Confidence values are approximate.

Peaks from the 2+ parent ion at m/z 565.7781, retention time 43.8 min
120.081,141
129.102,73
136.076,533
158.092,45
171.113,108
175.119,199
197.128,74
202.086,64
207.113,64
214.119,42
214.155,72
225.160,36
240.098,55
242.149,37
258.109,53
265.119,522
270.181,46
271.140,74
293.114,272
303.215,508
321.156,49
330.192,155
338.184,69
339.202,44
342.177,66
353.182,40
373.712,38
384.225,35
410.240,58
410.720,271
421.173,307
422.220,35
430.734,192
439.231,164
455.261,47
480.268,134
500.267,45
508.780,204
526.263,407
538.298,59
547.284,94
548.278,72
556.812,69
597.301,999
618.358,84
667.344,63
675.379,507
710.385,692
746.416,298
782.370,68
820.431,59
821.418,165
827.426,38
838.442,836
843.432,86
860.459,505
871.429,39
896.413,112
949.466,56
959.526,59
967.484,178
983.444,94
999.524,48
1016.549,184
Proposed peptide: YEQIASTYR
Match probability: 0.99
Lower-ranked matches: nothing close
Modified residues: none | Molecular formula: C50H75N13O17 | Calculated monoisotopic mass: 1129.5404 Da | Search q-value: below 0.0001 | Taxon: Mycobacterium tuberculosis | Residues whose order the peaks leave open: none
Assigned peaks:
  597.30 y5
  838.44 y7
  710.39 y6
  136.08 imm. Y
  265.12 a2
  526.26 y4
  421.17 b3
  293.11 b2
  410.72 y7-H2O^2
  175.12 y1
  967.48 y8
  821.42 y7-NH3
  439.23 y3
  214.16 internal QI-CO
  338.18 y2
  820.43 y7-H2O
  240.10 internal EQ-H2O
  258.11 internal EQ
  321.16 y2-NH3
  158.09 y1-NH3
  242.15 internal QI
Likely also present: IGVNAGSLDKR/2 at m/z 565.32, with b2 171.11, b3 270.18, y2 303.22, b4 384.23, b5 455.26, y5 618.36, y6 675.38, y7 746.42, b9 827.43, y8 860.46, y9 959.53, y10 1016.55

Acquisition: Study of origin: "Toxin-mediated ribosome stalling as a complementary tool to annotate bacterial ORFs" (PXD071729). Sample species: Mycobacterium tuberculosis H37Rv. Digestion was done with trypsin. Source instrument: Orbitrap Eclipse.